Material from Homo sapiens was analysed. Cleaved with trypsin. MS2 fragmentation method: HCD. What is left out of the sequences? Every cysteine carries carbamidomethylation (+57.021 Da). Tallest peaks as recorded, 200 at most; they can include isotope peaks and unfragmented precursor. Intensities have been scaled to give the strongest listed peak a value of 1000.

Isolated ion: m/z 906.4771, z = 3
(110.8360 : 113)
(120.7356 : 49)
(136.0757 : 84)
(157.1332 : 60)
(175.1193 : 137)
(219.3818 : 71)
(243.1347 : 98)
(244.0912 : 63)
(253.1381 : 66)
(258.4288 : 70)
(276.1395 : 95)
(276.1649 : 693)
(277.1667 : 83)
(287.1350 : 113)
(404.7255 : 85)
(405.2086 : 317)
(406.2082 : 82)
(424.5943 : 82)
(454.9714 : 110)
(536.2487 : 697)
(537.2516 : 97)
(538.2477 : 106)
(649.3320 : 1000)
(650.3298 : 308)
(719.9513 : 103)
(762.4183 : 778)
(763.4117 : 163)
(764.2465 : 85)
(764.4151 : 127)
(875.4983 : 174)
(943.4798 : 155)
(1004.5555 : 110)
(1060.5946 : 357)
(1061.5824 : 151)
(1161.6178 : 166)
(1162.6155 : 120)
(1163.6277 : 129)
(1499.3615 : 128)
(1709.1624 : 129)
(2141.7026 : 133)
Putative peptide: LYDTHITVLDAALETGQLIIMETR picked at isotope +1
Certainty: 90%
Modifications: none
Calculated mass: 2715.4153 Da
Intensity explained: 73%
Backbone bonds with an ion: 10 of 23
Protein's organism: Homo sapiens
Precursor neutral mass: 2716.409 Da (M+1 peak)
Stretches of unproven order: L1-V8, L9-E14, G16-Q17
Peak annotations:
m/z 649.3320: y(5)
m/z 762.4183: y(6)
m/z 536.2487: y(4)
m/z 276.1649: y(2)
m/z 1060.5946: y(9)
m/z 405.2086: y(3)
m/z 650.3298: y(5) 13C
m/z 875.4983: y(7)
m/z 1161.6178: y(10)
m/z 943.4798: b(8)
m/z 175.1193: y(1)
m/z 1163.6277: y(10) 13C2
m/z 1162.6155: y(10) 13C
m/z 287.1350: TGQ internal
m/z 243.1347: LE internal
m/z 537.2516: y(4) 13C
m/z 136.0757: imm Y
m/z 277.1667: y(2) 13C
m/z 406.2082: y(3) 13C